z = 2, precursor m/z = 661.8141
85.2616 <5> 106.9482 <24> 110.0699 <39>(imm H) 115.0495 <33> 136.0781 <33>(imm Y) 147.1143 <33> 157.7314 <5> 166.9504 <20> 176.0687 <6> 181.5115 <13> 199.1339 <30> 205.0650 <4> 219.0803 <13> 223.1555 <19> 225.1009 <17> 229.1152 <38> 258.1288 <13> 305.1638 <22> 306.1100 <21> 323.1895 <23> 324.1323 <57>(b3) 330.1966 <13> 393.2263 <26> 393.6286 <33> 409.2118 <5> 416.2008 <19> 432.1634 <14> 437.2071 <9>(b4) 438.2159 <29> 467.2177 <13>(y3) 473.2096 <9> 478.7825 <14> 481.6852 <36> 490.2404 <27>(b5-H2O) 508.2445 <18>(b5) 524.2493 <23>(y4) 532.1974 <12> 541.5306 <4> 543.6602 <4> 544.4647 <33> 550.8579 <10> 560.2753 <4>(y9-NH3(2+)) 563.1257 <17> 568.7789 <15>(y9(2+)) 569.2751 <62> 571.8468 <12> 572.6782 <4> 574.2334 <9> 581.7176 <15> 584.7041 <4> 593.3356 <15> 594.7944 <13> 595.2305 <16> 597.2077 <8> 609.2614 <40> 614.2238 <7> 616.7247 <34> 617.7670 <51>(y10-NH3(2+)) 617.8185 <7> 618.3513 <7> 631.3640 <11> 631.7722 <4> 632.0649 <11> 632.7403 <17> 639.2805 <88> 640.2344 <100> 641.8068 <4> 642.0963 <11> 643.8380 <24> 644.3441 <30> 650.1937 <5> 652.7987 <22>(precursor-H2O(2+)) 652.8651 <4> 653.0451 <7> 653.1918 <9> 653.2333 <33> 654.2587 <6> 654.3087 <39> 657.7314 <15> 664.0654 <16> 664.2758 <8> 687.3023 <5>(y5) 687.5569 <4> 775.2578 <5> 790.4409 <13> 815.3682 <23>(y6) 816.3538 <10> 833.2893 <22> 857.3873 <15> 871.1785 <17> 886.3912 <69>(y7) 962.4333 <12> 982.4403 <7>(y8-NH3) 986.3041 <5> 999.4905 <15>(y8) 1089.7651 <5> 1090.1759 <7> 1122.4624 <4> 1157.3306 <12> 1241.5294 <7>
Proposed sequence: ADHLAQYGYER
Conf.: 99%
Formula: C58H83N17O19
Calculated monoisotopic mass: 1321.6051 Da
Mass error: +6.4 ppm
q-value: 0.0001
From protein: Sulfatase (yidJ, I3R1T9)
Location: 13-23
Stretches of unproven order: A1-D2, Y9-R11

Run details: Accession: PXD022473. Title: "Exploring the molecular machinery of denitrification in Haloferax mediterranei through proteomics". Biological source: Haloferax mediterranei ATCC 33500. Sample details: strain: R-4 (ATCC 33500); material: membrane fraction (detergent micelles); genotype: wild type; treatment: anaerobic with 50 mM nitrate (denitrifying); time: 6 days anaerobic incubation; medium: 20% salt water with 0.5% yeast extract; extract: Triton X-100 solubilised membrane proteins; method: reversed-phase peptide LC, positive ESI QTOF, Auto MS/MS. The enzyme used for digestion was trypsin. Fragmentation by CID.